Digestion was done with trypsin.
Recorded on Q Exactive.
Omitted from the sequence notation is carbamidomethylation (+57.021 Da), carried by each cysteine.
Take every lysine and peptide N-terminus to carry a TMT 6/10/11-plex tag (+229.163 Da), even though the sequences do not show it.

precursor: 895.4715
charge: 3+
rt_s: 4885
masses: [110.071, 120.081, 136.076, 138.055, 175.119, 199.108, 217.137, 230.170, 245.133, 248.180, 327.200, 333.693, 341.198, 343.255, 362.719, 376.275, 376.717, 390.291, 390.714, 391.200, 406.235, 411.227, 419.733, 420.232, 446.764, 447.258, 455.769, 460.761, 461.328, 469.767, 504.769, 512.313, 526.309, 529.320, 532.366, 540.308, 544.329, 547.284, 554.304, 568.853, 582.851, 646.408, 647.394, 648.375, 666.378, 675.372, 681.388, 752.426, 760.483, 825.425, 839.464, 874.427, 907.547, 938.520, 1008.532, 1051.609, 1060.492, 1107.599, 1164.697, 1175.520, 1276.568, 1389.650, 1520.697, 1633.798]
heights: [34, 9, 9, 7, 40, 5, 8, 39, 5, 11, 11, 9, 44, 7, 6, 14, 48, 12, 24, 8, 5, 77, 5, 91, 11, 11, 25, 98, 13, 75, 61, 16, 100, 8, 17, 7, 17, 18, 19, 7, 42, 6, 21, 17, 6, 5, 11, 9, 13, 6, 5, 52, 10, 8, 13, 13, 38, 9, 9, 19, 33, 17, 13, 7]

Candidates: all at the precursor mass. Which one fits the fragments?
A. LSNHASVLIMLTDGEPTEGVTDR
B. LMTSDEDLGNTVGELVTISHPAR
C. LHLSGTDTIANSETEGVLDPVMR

Answer: A (LSNHASVLIMLTDGEPTEGVTDR). Matched fragment ions of the b and y series: 23 for A, 2 for B and 2 for C.

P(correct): 0.90
Peaks accounted for: 110.071 [immonium H], 175.119 [y1], 199.108 [int. PT], 217.137 [int. IM-CO], 230.170 [whole tag], 245.133 [int. IM], 341.198 [b4++], 343.255 [b1], 376.717 [b5++], 411.227 [b6-H2O++], 420.232 [b6++], 460.761 [b7-H2O++], 469.767 [b7++], 526.309 [b8++], 544.329 [b3], 547.284 [y5], 582.851 [b9++], 648.375 [b10++], 681.388 [b4], 752.426 [b5], 839.464 [b6], 874.427 [y8], 938.520 [b7], 1051.609 [b8], 1060.492 [y10], 1164.697 [b9], 1175.520 [y11], 1276.568 [y12], 1389.650 [y13], 1520.697 [y14]